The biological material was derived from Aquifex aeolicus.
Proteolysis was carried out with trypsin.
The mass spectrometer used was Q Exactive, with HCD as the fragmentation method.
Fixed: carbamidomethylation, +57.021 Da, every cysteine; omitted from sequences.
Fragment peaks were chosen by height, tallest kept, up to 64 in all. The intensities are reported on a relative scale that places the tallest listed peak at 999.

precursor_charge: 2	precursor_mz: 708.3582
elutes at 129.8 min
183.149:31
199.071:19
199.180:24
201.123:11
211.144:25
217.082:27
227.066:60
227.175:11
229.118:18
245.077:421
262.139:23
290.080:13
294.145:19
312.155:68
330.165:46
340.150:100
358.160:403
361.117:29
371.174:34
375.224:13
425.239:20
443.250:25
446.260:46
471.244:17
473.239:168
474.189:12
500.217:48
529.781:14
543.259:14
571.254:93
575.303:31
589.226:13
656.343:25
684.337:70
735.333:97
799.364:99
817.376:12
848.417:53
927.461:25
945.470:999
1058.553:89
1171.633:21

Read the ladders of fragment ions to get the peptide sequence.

Since the precursor at m/z 708.3582 has charge 2+, its neutral mass is 1414.702 Da.

y ladder, read from the C-terminal end, beginning with water plus a proton (19.018):
y2 262.139: +243.121 = a gap that may be D + K, or R + S (this step gives no order)
y3 375.224: +113.085 = L/I
y4 446.260: +71.036 = A
y5 575.303: +129.043 = E
y6 735.333: +160.030 = C(+57.02)
y7 848.417: +113.084 = L/I
y8 945.470: +97.053 = P
y9 1058.553: +113.083 = L/I
y10 1171.633: +113.080 = L/I
Mass difference, last y ion to MH+: 244.08 = a gap that may be D + E, or M(+15.99) + P (this step gives no order)

Start at 1.007 (a proton) and follow the b series from the N-terminus:
b2 245.077: +244.070 = a gap that may be D + E, or M(+15.99) + P (this step gives no order)
b3 358.160: +113.083 = L/I
b4 471.244: +113.084 = L/I

What the steps support is {244.070}LLPLCEAL{243.121}; they leave the rest open. Each L may be isoleucine.

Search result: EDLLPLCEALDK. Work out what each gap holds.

Gap 244.070 -> ED (244.070)
Gap 243.121 -> DK (243.122)
Total: 1414.701 Da calculated, 1414.702 Da from the precursor.

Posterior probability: 99%
Fragment matches: 183.149: int(LP-28), 199.180: int(LL-28), 201.123: int(DL-28), 211.144: int(LP), 217.082: a2, 227.066: b2-18, 227.175: int(LL), 229.118: int(DL), 245.077: b2, 262.139: y2, 290.080: int(CE), 330.165: a3, 340.150: b3-18, 358.160: b3, 361.117: int(CEA), 371.174: int(PLC), 375.224: y3, 443.250: a4, 446.260: y4, 471.244: b4, 473.239: y8^2, 500.217: int(PLCE), 529.781: y9^2, 571.254: int(PLCEA), 575.303: y5, 684.337: int(PLCEAL), 735.333: y6, 848.417: y7, 927.461: y8-18, 945.470: y8, 1058.553: y9, 1171.633: y10